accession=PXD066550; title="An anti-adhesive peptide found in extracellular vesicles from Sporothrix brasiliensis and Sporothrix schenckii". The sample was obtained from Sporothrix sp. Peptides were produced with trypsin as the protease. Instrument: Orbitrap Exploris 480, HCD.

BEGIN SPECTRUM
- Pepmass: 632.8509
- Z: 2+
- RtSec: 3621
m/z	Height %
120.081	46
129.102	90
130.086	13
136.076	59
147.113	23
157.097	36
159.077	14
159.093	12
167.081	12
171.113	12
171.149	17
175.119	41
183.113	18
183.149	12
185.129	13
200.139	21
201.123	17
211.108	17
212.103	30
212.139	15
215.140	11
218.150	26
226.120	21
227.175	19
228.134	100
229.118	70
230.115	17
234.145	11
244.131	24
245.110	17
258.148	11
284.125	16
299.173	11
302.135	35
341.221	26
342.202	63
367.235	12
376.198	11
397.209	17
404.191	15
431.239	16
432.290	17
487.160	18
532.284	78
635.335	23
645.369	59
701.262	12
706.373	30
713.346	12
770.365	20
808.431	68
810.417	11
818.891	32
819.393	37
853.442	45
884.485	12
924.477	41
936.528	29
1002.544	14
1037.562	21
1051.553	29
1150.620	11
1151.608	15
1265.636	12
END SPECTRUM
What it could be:
  INLAFASTNVSK	99%
Formula: C56H93N15O18
Theoretical neutral mass: 1263.6823 Da
Mass error: +3.9 ppm
Share of listed intensity explained: 31%
Cleavages seen: 8 of 11
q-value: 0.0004
Protein: Potassium/sodium eff (cta3, A0ABP0ATV3)
Location: 208-219
Observed mass: 1263.687 Da
Order not fixed by the main ion series: S7-V10
Interpreted peaks: immonium F = 120.081, y1-H2O = 129.102, y1-NH3 = 130.086, y1 = 147.113, a2 = 200.139, b2-NH3 = 211.108, b2 = 228.134, y2 = 234.145, int. NLA = 299.173, b3 = 341.221, y6 = 635.335, y7 = 706.373, y8 = 853.442, y9 = 924.477, y10 = 1037.562, y11 = 1151.608